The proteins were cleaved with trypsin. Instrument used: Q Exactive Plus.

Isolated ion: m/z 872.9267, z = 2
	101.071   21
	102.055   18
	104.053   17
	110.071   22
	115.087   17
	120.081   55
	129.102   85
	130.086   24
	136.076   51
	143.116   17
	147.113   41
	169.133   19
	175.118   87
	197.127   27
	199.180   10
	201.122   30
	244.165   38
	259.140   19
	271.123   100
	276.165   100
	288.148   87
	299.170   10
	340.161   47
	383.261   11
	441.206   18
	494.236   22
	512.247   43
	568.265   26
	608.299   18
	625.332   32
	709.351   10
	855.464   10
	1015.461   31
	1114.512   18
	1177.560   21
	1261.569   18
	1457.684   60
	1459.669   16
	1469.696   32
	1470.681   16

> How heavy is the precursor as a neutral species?
Mass (neutral) 1743.839 Da, computed as (m/z − 1.00728) × 2.

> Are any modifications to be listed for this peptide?
The answer is no.

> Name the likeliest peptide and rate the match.
MRPVFVGNFEYETR
How sure: firm

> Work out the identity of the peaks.
  271.123 b2-NH3
  276.165 y2
  288.148 b2
  175.118 y1
  1457.684 y12
  120.081 imm. F
  136.076 imm. Y
  1469.696 b12
  1015.461 y8
  197.127 int PV
  568.265 y4
  1177.560 b10
  259.140 y2-NH3
  169.133 int PV-CO
  1261.569 y10
  1114.512 y9
  102.055 imm. E
  104.053 imm. M